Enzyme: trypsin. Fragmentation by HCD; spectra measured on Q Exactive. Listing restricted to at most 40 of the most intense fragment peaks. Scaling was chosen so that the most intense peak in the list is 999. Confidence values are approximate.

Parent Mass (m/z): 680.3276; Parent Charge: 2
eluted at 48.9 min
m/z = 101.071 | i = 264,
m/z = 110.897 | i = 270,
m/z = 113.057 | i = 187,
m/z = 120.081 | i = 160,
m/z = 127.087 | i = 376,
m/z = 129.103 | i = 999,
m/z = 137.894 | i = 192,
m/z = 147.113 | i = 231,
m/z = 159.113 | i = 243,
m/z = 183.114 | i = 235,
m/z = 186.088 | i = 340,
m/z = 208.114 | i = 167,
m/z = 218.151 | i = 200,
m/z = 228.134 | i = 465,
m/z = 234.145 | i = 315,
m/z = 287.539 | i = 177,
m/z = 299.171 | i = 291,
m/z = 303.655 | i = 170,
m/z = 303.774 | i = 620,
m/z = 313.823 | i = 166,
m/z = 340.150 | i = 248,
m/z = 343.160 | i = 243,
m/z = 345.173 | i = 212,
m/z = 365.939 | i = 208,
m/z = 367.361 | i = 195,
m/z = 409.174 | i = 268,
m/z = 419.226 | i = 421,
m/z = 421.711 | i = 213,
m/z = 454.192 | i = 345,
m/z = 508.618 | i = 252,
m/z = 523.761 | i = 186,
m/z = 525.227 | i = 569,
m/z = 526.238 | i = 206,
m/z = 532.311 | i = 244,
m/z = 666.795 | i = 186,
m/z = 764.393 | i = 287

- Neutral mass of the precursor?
  Multiplying (m/z − 1.00728) by 2 gives a neutral mass of 1358.641 Da.

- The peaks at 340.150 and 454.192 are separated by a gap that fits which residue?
  Observed difference: 114.042. Matching residue: asparagine (N). Residue mass: 114.043.

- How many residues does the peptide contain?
  Length: 13 residues.

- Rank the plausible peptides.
  (-17.03)-QDLNAATMLGQSK
Chance of being right: 90%

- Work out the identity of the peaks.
  101.071	imm Q
129.103	y1-H2O
147.113	y1
234.145	y2
299.171	internal-LNA
340.150	b3
343.160	internal-DLN
345.173	y3-NH3
419.226	y4
454.192	b4
525.227	b5
532.311	y5
764.393	y7

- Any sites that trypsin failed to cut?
  No missed sites.

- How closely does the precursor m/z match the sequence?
  The m/z calculates to 680.3323, so the error is -6.9 ppm.

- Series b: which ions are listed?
  b3, b4 and b5.

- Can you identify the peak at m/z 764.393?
  Identity of m/z 764.393: y7 - the last 7 residues (TMLGQSK), charge 1+.